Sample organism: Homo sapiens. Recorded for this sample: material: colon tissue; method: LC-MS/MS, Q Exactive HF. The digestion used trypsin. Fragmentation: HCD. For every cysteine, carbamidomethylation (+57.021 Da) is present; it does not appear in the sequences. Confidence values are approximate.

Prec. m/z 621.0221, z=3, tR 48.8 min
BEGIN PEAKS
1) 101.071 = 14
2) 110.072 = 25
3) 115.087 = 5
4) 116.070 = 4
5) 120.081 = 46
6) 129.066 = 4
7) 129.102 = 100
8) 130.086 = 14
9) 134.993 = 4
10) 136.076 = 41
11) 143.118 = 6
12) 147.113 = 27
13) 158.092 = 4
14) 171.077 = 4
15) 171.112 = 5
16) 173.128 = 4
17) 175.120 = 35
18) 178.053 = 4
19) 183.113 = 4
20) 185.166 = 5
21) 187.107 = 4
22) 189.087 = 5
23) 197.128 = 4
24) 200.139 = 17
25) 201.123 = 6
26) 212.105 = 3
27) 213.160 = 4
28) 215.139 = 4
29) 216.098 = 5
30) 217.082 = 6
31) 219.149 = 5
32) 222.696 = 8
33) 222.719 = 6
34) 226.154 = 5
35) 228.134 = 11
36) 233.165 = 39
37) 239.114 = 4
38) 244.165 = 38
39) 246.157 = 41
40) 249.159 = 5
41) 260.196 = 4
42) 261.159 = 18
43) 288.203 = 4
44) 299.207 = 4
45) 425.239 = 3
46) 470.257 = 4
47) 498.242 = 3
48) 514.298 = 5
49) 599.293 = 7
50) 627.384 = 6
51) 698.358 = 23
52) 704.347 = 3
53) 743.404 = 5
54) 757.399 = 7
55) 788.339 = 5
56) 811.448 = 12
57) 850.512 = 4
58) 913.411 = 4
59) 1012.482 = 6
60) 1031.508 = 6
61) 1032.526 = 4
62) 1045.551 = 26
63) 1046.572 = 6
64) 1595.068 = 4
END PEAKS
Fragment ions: 175.120: y1 +R, 246.157: y2 +A, 498.242: y4 +HD, 599.293: y5 +T, 698.358: y6 +V, 811.448: y7 +L, 1045.551: y9 +PH, 261.159: b2 +IF, 158.092: y1-NH3, 233.165: a2, 299.207: internal KGI, 110.072: immonium H, 120.081: immonium F
Sequence: IFVGTKGIPHLVTHDAR
Chance of being right: 0.99
Molecular formula: C85H137N25O22 | Precursor mass error: +4.0 ppm | Species: Homo sapiens | Measured neutral mass: 1860.044 Da